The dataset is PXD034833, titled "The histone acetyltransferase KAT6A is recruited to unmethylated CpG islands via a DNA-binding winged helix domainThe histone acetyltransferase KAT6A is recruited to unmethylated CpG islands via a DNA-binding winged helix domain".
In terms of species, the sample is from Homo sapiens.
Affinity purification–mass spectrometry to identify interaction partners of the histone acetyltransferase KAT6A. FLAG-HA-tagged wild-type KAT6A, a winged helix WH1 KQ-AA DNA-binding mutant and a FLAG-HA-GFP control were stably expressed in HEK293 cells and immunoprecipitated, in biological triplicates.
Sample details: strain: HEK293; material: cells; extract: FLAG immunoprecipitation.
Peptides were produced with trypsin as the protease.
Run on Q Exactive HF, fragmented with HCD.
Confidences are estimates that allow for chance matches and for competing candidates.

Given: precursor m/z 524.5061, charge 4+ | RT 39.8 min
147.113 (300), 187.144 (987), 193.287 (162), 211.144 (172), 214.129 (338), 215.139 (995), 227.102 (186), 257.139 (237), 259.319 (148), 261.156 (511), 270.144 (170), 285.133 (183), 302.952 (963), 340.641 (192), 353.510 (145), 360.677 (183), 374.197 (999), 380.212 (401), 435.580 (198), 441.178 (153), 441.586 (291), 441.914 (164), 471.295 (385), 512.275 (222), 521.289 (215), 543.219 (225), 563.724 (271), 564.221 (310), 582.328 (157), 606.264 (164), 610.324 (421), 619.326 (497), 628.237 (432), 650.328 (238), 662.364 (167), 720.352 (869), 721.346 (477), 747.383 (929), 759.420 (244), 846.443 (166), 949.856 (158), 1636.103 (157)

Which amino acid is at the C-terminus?
Lysine (K).

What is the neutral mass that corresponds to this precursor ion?
2093.995 Da = 4 × (m/z − 1.00728).

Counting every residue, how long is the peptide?
Residues: 17.

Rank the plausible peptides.
HFEEHNSMNELKQPINK
Confidence: almost certain

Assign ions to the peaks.
y1 147.113
a2 257.139
y2 261.156
b2 285.133
b5²⁺ 340.641
b7²⁺ 441.178
y4 471.295
b4 543.219
b9²⁺ 563.724
b9²⁺+i 564.221
y5-NH3 582.328
b10²⁺ 628.237

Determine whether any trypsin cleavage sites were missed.
The enzyme failed to cut after K12, giving a count of 1.